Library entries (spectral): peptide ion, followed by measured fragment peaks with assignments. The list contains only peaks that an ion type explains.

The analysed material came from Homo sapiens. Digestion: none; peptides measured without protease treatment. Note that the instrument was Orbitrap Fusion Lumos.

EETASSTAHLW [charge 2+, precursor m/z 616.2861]
m/z: 145.097; Int: 78 (internal TA-CO)
m/z: 173.092; Int: 178 (internal TA)
m/z: 205.097; Int: 92 (y1)
m/z: 231.097; Int: 256 (a2)
m/z: 241.081; Int: 166 (b2-H2O)
m/z: 251.150; Int: 44 (internal HL)
m/z: 259.092; Int: 198 (b2)
m/z: 318.181; Int: 60 (y2)
m/z: 342.129; Int: 403 (b3-H2O)
m/z: 360.139; Int: 56 (b3)
m/z: 397.182; Int: 60 (internal STAH)
m/z: 413.166; Int: 145 (b4-H2O)
m/z: 455.239; Int: 169 (y3)
m/z: 500.198; Int: 73 (b5-H2O)
m/z: 526.277; Int: 87 (y4)
m/z: 627.325; Int: 170 (y5)
m/z: 714.357; Int: 432 (y6)
m/z: 783.378; Int: 74 (y7-H2O)
m/z: 801.388; Int: 1000 (y7)
m/z: 872.425; Int: 429 (y8)
m/z: 973.472; Int: 619 (y9)
Estimated probability: 99%

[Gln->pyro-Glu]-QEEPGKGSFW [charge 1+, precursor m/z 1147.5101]
m/z: 241.081; Int: 46 (b2)
m/z: 273.155; Int: 28 (internal KGS)
m/z: 283.176; Int: 1000 (internal PGK)
m/z: 284.124; Int: 27 (internal EPG)
m/z: 340.197; Int: 170 (internal PGKG)
m/z: 352.163; Int: 48 (y2)
m/z: 370.122; Int: 38 (b3)
m/z: 420.223; Int: 69 (internal KGSF)
m/z: 427.228; Int: 203 (internal PGKGS)
m/z: 467.176; Int: 66 (b4)
m/z: 506.187; Int: 32 (b5-H2O)
m/z: 524.200; Int: 49 (b5)
m/z: 574.297; Int: 368 (internal PGKGSF)
m/z: 624.312; Int: 235 (y5)
m/z: 681.332; Int: 107 (y6)
m/z: 691.302; Int: 213 (b7-H2O)
m/z: 709.317; Int: 218 (b7)
m/z: 760.379; Int: 99 (y7-H2O)
m/z: 768.352; Int: 35 (a8)
m/z: 778.390; Int: 620 (y7)
m/z: 796.345; Int: 127 (b8)
m/z: 889.419; Int: 48 (y8-H2O)
m/z: 915.421; Int: 79 (a9)
m/z: 925.409; Int: 36 (b9-H2O)
m/z: 943.413; Int: 36 (b9)
m/z: 1129.492; Int: 61 (prec-H2O)
Estimated probability: 99%

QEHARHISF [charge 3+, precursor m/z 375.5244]
m/z: 120.081; Int: 479 (immonium F)
m/z: 166.086; Int: 340 (y1)
m/z: 201.123; Int: 19 (internal IS)
m/z: 235.107; Int: 30 (y2-H2O)
m/z: 240.098; Int: 40 (b2-H2O)
m/z: 253.118; Int: 137 (y2)
m/z: 302.650; Int: 28 (b5-H2O(2+))
m/z: 365.204; Int: 32 (internal HAR)
m/z: 371.180; Int: 210 (b6-H2O(2+))
m/z: 378.140; Int: 78 (b3-NH3)
m/z: 427.722; Int: 32 (b7-H2O(2+))
m/z: 428.215; Int: 44 (b7-NH3(2+))
m/z: 449.177; Int: 28 (b4-NH3)
m/z: 471.238; Int: 32 (b8-H2O(2+))
m/z: 502.263; Int: 53 (internal HARH)
m/z: 604.294; Int: 50 (b5-H2O)
m/z: 605.279; Int: 280 (b5-NH3)
m/z: 622.305; Int: 45 (b5)
m/z: 730.399; Int: 34 (y6)
m/z: 741.353; Int: 52 (b6-H2O)
m/z: 742.338; Int: 1000 (b6-NH3)
m/z: 759.364; Int: 163 (b6)
m/z: 867.456; Int: 47 (y7)
m/z: 942.453; Int: 315 (b8-NH3)
Estimated probability: 99%

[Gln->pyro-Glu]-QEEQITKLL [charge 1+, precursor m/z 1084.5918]
m/z: 101.071; Int: 30 (immonium Q)
m/z: 212.139; Int: 41 (internal TK-H2O)
m/z: 215.138; Int: 71 (internal IT)
m/z: 230.149; Int: 260 (internal TK)
m/z: 240.097; Int: 145 (internal EQ-H2O)
m/z: 241.081; Int: 192 (b2)
m/z: 258.108; Int: 312 (internal EQ)
m/z: 325.187; Int: 36 (internal QIT-H2O)
m/z: 325.222; Int: 75 (internal ITK-H2O)
m/z: 343.196; Int: 29 (internal QIT)
m/z: 343.232; Int: 100 (internal ITK)
m/z: 369.141; Int: 38 (internal EEQ-H2O)
m/z: 370.123; Int: 386 (b3)
m/z: 373.280; Int: 206 (y3)
m/z: 387.149; Int: 288 (internal EEQ)
m/z: 456.318; Int: 69 (y4-H2O)
m/z: 470.187; Int: 122 (a4)
m/z: 474.325; Int: 128 (y4)
m/z: 480.171; Int: 127 (b4-H2O)
m/z: 498.182; Int: 1000 (b4)
m/z: 583.270; Int: 141 (a5)
m/z: 611.267; Int: 362 (b5)
m/z: 694.301; Int: 61 (b6-H2O)
m/z: 695.287; Int: 85 (b6-NH3)
m/z: 712.313; Int: 388 (b6)
m/z: 823.386; Int: 38 (b7-NH3)
m/z: 925.498; Int: 94 (a8)
m/z: 935.482; Int: 200 (b8-H2O)
m/z: 953.493; Int: 334 (b8)
Estimated probability: 99%

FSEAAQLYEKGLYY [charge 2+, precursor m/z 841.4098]
m/z: 120.081; Int: 228 (immonium F)
m/z: 136.076; Int: 792 (immonium Y)
m/z: 182.081; Int: 188 (y1)
m/z: 200.102; Int: 136 (internal AQ)
m/z: 201.087; Int: 114 (internal EA)
m/z: 207.113; Int: 123 (a2)
m/z: 217.082; Int: 60 (internal SE)
m/z: 217.096; Int: 144 (b2-H2O)
m/z: 235.107; Int: 187 (b2)
m/z: 271.140; Int: 68 (internal AAQ)
m/z: 288.118; Int: 200 (internal SEA)
m/z: 345.143; Int: 652 (y2)
m/z: 346.139; Int: 168 (b3-H2O)
m/z: 359.154; Int: 93 (internal SEAA)
m/z: 364.149; Int: 188 (b3)
m/z: 417.177; Int: 59 (b4-H2O)
m/z: 435.186; Int: 226 (b4)
m/z: 462.270; Int: 69 (internal KGLY)
m/z: 478.226; Int: 104 (a5)
m/z: 488.214; Int: 101 (b5-H2O)
m/z: 506.223; Int: 125 (b5)
m/z: 616.272; Int: 76 (b6-H2O)
m/z: 634.280; Int: 116 (b6)
m/z: 643.344; Int: 302 (y5)
m/z: 747.368; Int: 160 (b7)
m/z: 754.376; Int: 238 (y6-H2O)
m/z: 772.385; Int: 253 (y6)
m/z: 910.430; Int: 89 (b8)
m/z: 935.450; Int: 522 (y7)
m/z: 1039.472; Int: 83 (b9)
m/z: 1048.536; Int: 405 (y8)
m/z: 1159.572; Int: 220 (y9-NH3)
m/z: 1176.590; Int: 294 (y9)
m/z: 1247.628; Int: 406 (y10)
m/z: 1309.676; Int: 475 (a12)
m/z: 1318.661; Int: 150 (y11)
m/z: 1337.660; Int: 1000 (b12)
m/z: 1500.731; Int: 72 (b13)
Estimated probability: 99%